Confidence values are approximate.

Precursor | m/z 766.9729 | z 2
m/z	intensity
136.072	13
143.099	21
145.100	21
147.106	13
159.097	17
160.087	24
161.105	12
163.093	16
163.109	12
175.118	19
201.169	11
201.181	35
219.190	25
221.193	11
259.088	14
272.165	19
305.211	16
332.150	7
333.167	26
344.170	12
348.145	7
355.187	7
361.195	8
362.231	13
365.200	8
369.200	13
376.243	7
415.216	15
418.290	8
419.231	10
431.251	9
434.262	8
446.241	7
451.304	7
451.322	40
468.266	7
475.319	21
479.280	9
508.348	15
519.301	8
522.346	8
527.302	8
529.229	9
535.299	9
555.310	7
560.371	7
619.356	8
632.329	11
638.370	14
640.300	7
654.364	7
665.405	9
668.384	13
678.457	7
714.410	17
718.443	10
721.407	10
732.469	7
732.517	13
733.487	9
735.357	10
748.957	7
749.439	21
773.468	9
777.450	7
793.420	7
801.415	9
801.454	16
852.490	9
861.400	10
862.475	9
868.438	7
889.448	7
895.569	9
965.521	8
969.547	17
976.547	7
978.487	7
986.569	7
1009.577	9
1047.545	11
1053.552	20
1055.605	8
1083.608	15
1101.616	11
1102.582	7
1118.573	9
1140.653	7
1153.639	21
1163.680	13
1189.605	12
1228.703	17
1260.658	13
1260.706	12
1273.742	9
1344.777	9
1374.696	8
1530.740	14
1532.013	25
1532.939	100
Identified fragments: cleaved tag at 305.211 | b1 at 362.231 | y1 at 451.322 | b2 at 475.319 | y2 at 522.346 | b3 at 638.370 | b4 at 801.454 | y5 at 895.569 | parent at 1532.939
Sequences that fit:
  [iTRAQ8plex]-GLYYPIAK[iTRAQ8plex] (prob. 90%)
Formula: C60[13C]14H117N15[15N]2O17 | Theoretical neutral mass: 1531.9224 Da | Precursor error: +5.8 ppm | Explained intensity: 18% | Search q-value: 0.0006

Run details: The sample was obtained from Arachis hypogaea. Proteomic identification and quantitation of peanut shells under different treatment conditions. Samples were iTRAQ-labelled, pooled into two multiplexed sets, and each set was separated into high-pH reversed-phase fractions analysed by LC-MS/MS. The peptides come from proteins digested with trypsin. The mass spectrometer was TripleTOF 5600.